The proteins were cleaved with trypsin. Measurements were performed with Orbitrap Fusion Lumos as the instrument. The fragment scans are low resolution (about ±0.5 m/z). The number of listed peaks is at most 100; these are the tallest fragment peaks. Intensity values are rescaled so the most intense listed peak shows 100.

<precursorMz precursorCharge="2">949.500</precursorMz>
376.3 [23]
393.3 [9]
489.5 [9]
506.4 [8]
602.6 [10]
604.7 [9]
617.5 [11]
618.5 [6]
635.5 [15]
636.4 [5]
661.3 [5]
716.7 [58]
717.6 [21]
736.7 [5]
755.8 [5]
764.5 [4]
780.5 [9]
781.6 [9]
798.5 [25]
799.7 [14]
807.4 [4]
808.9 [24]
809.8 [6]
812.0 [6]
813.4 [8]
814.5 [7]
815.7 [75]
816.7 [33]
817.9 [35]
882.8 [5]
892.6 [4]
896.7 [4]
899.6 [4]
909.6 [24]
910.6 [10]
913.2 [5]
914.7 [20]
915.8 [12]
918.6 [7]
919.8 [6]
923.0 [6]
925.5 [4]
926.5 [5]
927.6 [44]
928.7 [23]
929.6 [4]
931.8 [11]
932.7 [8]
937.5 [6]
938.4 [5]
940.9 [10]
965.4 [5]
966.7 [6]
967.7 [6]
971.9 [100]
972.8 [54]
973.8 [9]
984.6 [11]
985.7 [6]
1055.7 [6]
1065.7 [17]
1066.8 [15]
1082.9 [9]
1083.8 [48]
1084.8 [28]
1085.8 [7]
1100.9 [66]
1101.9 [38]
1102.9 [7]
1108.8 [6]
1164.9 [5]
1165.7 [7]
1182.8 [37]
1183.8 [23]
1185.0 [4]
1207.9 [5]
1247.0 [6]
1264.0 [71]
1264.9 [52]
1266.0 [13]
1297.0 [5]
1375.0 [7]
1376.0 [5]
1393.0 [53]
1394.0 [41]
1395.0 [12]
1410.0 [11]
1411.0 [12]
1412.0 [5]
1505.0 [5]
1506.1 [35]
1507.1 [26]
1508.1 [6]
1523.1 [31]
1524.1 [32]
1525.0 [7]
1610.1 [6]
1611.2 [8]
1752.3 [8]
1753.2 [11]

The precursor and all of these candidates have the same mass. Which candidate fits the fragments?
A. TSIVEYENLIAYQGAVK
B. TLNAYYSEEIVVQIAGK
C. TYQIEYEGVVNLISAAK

Best fit: C
b and y ions matched in the spectrum: 4 for A, 4 for B and 25 for C.

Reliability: 0.99
Peak assignments:
b3-NH3 or y4	376.3
b3	393.3
b4-NH3 or y5	489.5
b4	506.4
y6	602.6
b5-H2O	617.5
b5	635.5
b5 isotope	636.4
y7	716.7
y7 isotope	717.6
b6-H2O	780.5
b6	798.5
b6 isotope	799.7
y15-H2O++	808.9
y8	815.7
y8 isotope	816.7
y15++	817.9
y9-H2O	896.7
a7	899.6
b7-H2O	909.6
y9	914.7
y9 isotope	915.8
b7	927.6
b7 isotope	928.7
p-H2O++	940.9
b8-H2O	966.7
b8-NH3	967.7
y10	971.9
y10 isotope	972.8
b8	984.6
b8 isotope	985.7
a9	1055.7
b9-H2O	1065.7
b9-H2O isotope	1066.8
y11-H2O	1082.9
b9	1083.8
b9 isotope	1084.8
y11	1100.9
y11 isotope	1101.9
b10-H2O	1164.9
b10-NH3	1165.7
b10	1182.8
b10 isotope	1183.8
y12	1264.0
y12 isotope	1264.9
b11	1297.0
y13-H2O	1375.0
y13	1393.0
y13 isotope	1394.0
b12	1410.0
b13-H2O	1505.0
y14	1506.1
y14 isotope	1507.1
b13	1523.1
b13 isotope	1524.1
b14	1610.1